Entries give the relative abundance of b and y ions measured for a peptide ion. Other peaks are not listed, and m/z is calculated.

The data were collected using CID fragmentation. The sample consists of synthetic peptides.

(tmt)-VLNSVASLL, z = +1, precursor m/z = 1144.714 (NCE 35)
329.239 10 b1
442.323 24 b2
556.366 38 b3
643.398 52 b4
742.466 90 b5
813.503 100 b6
900.535 81 b7
1013.619 43 b8

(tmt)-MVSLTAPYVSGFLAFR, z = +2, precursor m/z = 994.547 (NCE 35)
361.211 18 b1
393.224 1 y3
460.279 22 b2
506.309 1 y4
530.285 2 y9++
547.311 26 b3
614.330 1 y11++
653.377 1 y5
660.395 21 b4
710.398 5 y6
761.443 37 b5
764.912 1 y14++
797.430 11 y7
814.446 32 y15++
832.480 36 b6
896.499 5 y8
929.533 7 b7
1059.562 3 y9
1092.596 7 b8
1156.615 100 y10
1191.665 7 b9
1227.652 40 y11
1278.697 2 b10
1328.700 45 y12
1335.718 2 b11
1441.784 12 y13
1482.786 2 b12
1528.816 31 y14
1595.870 2 b13
1627.884 17 y15
1666.908 2 b14
1813.976 3 b15

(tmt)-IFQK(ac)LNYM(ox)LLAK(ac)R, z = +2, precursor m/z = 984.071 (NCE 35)
343.254 2 b1
416.262 1 y3
490.323 2 b2
529.346 1 y4
618.381 2 b3
642.430 1 y5
788.487 3 b4
789.465 2 y6
901.571 3 b5
952.528 100 y7
1015.614 2 b6
1066.571 2 y8
1178.677 2 b7
1179.655 3 y9
1349.761 1 y10
1624.888 2 y12

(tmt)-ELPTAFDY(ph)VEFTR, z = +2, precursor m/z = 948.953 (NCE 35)
276.167 2 y2
359.213 60 b1
423.235 15 y3
447.691 3 y6++
472.297 80 b2
505.205 5 y7++
552.278 9 y4
569.350 8 b3
578.739 2 y8++
614.258 3 y9++
651.346 7 y5
664.782 3 y10++
670.397 22 b4
713.308 14 y11++
741.434 22 b5
769.850 10 y12++
888.503 31 b6
894.376 100 y6
1003.530 69 b7
1009.403 15 y7
1156.471 22 y8
1227.508 28 y9
1246.559 7 b8
1328.556 18 y10
1345.628 18 b9
1425.609 86 y11
1474.670 16 b10
1538.693 27 y12
1621.739 7 b11
1722.786 5 b12

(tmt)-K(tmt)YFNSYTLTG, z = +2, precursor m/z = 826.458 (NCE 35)
549.821 11 b5++
587.428 5 b1
631.353 29 b6++
681.877 88 b7++
738.419 100 b8++
750.491 2 b2
755.357 1 y7
788.942 88 b9++
897.560 4 b3
1011.603 3 b4
1098.635 2 b5
1261.698 5 b6
1362.746 2 b7

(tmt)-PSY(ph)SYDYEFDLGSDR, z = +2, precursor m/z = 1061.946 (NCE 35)
377.178 3 y3
414.255 2 b2
434.199 5 y4
547.283 40 y5
608.759 1 y10++
657.285 2 b3
662.310 5 y6
690.291 1 y11++
733.807 3 y12++
744.317 3 b4
809.379 15 y7
855.322 3 y13++
898.838 2 y14++
907.380 7 b5
938.421 8 y8
1022.407 100 b6
1101.485 44 y9
1185.470 8 b7
1216.512 4 y10
1314.513 14 b8
1379.575 3 y11
1461.581 7 b9
1466.607 4 y12
1576.608 36 b10
1689.692 6 b11
1709.637 3 y13
1746.714 4 b12
1796.669 2 y14
1948.773 8 b14

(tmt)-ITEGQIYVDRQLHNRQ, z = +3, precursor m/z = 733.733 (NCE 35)
303.178 5 y2
343.254 12 b1
398.215 2 y6++
417.220 10 y3
444.302 7 b2
476.265 100 y7++
554.279 15 y4
573.345 22 b3
583.313 2 y9++
630.366 10 b4
664.845 10 y10++
667.363 22 y5
702.888 49 b10++
721.387 5 y11++
758.425 54 b5
766.917 12 b11++
795.422 17 y6
813.927 56 y13++
823.459 39 b12++
871.509 39 b6
878.448 20 y14++
891.989 22 b13++
928.972 93 y15++
949.010 27 b14++
951.523 12 y7
1027.061 5 b15++
1034.572 17 b7
1133.640 7 b8
1248.667 54 b9